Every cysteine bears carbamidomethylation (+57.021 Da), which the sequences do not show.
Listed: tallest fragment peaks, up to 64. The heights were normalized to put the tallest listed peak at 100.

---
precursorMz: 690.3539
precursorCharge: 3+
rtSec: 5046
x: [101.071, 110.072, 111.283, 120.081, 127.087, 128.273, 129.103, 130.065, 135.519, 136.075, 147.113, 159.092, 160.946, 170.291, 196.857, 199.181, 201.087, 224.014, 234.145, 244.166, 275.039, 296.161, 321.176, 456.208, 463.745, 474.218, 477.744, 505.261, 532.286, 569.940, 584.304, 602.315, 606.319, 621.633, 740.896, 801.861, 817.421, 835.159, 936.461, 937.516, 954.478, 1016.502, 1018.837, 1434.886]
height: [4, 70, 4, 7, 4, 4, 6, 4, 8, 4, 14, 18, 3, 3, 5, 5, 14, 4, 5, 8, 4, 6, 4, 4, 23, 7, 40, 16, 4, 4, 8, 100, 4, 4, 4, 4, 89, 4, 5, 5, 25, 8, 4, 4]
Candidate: (+42.01)-SVFRLGDHVWLDPPSSSK (99%)
Molecular formula: C94H141N25O28
Mass error: +1.0 ppm
Share of listed intensity explained: 73%
Cleavages seen: 9 of 17
Fragment ions:
| m/z | ion |
|---|---|
| 110.07 | imm(H) |
| 120.08 | imm(F) |
| 129.10 | y1-H2O |
| 147.11 | y1 |
| 159.09 | imm(W) |
| 234.15 | y2 |
| 321.18 | y3 |
| 456.21 | internal-PPSSS |
| 477.74 | b8++ |
| 505.26 | y5 |
| 532.29 | b4 |
| 584.30 | y6-H2O |
| 602.32 | y6 |
| 817.42 | b7 |
| 936.46 | b8-H2O |
| 954.48 | b8 |
| 1016.50 | y9 |

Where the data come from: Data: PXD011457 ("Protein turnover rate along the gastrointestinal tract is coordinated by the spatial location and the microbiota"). Source organism: Mus musculus. The study measures protein turnover and expression of intestinal epithelial cell proteins in mice by in vivo stable isotope labelling over time. Five intestinal segments are compared, and germ-free mice are compared with conventionally raised mice. Recorded for this sample: fraction: SAX fraction pH 3. Enzyme: trypsin. The experiment used HCD for fragmentation.